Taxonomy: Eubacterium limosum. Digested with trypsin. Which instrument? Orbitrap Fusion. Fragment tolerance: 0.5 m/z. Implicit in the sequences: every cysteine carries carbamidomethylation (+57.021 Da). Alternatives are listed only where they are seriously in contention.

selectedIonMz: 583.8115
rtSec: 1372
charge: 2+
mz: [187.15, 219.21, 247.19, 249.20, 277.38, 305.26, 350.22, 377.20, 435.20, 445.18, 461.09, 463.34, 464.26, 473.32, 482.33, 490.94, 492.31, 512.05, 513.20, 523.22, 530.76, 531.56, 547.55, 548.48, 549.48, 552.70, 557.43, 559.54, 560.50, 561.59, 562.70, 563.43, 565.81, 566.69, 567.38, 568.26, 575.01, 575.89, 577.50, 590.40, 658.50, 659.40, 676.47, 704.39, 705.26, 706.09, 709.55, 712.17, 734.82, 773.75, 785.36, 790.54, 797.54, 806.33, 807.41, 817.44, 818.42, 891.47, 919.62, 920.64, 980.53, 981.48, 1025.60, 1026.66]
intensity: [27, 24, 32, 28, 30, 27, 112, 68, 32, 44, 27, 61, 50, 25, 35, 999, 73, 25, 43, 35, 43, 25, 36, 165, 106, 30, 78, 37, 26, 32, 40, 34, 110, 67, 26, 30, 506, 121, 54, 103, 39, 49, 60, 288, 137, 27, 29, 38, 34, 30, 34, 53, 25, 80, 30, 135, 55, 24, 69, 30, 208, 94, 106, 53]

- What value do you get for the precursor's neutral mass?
  Multiplying (m/z − 1.00728) by 2 gives a neutral mass of 1165.608 Da.

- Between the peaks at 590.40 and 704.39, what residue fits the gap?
  The gap comes to 113.99. The residue that fits is asparagine (N), residue mass 114.04.

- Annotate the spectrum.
  y3 = 377.20; y5 = 590.40; y6 = 704.39; y7 = 817.44; y8 = 980.53; y8^2 = 490.94; b2 = 187.15; b3 = 350.22; b4 = 463.34; b6 = 676.47; b7 = 790.54; b8 = 891.47; y4-18 = 473.32; b6-17 = 659.40; a4 = 435.20; precursor-18^2 = 575.01; y6 M+1 = 705.26; y7 M+1 = 818.42; y8 M+1 = 981.48

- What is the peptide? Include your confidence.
  #1 SVYLNVNTTR (secure)

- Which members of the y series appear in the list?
  y3, y5, y6, y7 and y8.

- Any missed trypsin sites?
  Missed sites: 0.

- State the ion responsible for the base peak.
  The peak at m/z 490.94 is assigned to y8^2, which represents the last 8 residues (YLNVNTTR), charge 2+.

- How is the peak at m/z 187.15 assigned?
  m/z 187.15 is identified as b2, representing the first 2 residues (SV), charge 1+.